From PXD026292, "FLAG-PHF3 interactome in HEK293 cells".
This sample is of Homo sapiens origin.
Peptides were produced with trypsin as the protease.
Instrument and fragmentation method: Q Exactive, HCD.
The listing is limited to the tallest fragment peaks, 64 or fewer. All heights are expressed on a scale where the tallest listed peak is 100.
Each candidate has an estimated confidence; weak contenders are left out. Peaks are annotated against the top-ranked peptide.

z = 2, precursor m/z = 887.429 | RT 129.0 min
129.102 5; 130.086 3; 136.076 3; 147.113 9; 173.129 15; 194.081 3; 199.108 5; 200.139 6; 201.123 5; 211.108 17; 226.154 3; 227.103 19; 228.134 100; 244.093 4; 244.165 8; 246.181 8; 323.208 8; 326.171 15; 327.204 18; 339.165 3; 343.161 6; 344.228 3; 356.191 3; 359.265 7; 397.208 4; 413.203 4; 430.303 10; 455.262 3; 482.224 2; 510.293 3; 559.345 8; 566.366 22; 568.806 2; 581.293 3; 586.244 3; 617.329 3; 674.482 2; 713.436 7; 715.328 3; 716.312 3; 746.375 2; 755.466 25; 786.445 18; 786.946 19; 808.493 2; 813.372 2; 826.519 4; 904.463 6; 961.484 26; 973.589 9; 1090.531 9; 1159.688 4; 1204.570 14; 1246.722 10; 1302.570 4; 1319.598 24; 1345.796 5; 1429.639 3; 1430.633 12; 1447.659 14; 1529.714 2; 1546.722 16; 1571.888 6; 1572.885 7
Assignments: 147.113 = y1 | 246.181 = y2 | 359.265 = y3 | 430.303 = y4 | 559.345 = y5 | 755.466 = y7 | 904.463 = y8 | 961.484 = y9 | 1090.531 = y10 | 1204.570 = y11 | 1319.598 = y12 | 1447.659 = y13 | 1546.722 = y14 | 228.134 = b2 | 327.204 = b3 | 455.262 = b4 | 813.372 = b7 | 129.102 = y1-H2O | 130.086 = y1-NH3 | 1302.570 = y12-NH3 | 1429.639 = y13-H2O | 1430.633 = y13-NH3 | 715.328 = y13-H2O 2+ | 211.108 = b2-NH3 | 200.139 = a2 | 244.093 = int QD | 326.171 = int PVE | 343.161 = int VQD | 356.191 = int QVQ | 397.208 = int PVEA | 510.293 = int PVEAL
Best candidate: VQVQDNEGC[Methylthio]PVEALVK (prob. 0.99)
Modifications: methylthio (MMTS) blocking on C9
Elemental formula: C74H124N20O26S2
Calculated mass: 1772.8437 Da
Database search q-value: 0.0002
Protein match: Filamin-A (FLNA, P21333)